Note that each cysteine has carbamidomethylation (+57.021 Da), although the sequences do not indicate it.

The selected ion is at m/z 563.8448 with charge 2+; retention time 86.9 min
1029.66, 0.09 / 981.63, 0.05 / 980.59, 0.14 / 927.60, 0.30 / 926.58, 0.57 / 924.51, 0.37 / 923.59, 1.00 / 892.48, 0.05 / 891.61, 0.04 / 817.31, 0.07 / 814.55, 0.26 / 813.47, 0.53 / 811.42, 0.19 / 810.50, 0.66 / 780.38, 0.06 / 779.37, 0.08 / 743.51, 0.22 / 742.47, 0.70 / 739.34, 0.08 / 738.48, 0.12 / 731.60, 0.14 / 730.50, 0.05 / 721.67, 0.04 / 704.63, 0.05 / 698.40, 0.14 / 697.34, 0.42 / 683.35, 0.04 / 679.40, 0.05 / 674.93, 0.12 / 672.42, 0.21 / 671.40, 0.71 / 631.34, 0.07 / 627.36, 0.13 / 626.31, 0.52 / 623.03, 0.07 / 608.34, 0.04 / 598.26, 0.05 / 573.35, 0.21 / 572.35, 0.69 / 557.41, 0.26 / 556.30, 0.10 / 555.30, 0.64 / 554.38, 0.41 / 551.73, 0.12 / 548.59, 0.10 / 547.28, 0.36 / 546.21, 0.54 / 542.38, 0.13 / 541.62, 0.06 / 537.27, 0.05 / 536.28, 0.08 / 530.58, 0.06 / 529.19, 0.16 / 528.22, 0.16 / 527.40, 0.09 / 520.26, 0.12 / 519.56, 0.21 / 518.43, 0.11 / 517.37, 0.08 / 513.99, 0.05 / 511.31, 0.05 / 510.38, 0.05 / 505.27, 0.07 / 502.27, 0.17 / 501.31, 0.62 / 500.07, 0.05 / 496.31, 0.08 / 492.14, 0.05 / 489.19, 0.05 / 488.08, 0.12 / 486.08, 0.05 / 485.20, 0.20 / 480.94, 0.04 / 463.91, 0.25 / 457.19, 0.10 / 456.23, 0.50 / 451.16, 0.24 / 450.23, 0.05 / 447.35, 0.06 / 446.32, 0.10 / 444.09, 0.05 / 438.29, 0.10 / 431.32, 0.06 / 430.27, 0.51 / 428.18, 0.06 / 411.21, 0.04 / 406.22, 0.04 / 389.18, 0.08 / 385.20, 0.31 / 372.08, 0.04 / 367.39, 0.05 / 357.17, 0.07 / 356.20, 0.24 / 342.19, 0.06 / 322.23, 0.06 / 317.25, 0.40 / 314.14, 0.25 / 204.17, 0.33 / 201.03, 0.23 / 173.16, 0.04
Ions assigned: 204.17 (y2), 317.25 (y3), 430.27 (y4), 501.31 (y5), 572.35 (y6), 671.40 (y7), 742.47 (y8), 813.47 (y9), 926.58 (y10), 463.91 (y10++), 528.22 (y11++), 201.03 (b2), 314.14 (b3), 385.20 (b4), 456.23 (b5), 626.31 (b7), 697.34 (b8), 810.50 (b9), 923.59 (b10), 980.59 (b11), 438.29 (b5-H2O), 608.34 (b7-H2O), 679.40 (b8-H2O), 173.16 (a2), 428.18 (a5), 431.32 (y4 13C), 457.19 (b5 13C), 502.27 (y5 13C), 573.35 (y6 13C), 627.36 (b7 13C), 672.42 (y7 13C), 698.40 (b8 13C), 743.51 (y8 13C), 811.42 (b9 13C), 814.55 (y9 13C), 924.51 (b10 13C), 927.60 (y10 13C), 981.63 (b11 13C)
Peptide candidates: {"AELAAVAALIGK": "99%"}
Modified residues: none
Formula: C51H91N13O15
Mass error: -0.6 ppm
Explained intensity: 64%
Bond coverage: 11 of 11
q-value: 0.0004
From protein: Aconitate hydratase B (acnB, P36683)
Position in protein: 808-819
Precursor neutral mass: 1125.675 Da
Residues the ladder does not order: none

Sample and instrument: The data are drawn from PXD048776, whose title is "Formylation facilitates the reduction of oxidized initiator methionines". The sample derives from Escherichia coli. Sample conditions: method: C18 nanoLC, Orbitrap Fusion Lumos, positive mode, DDA CID. The digesting enzyme was trypsin. MS2 fragmentation method: CID. The fragment scans are low resolution (about ±0.5 m/z).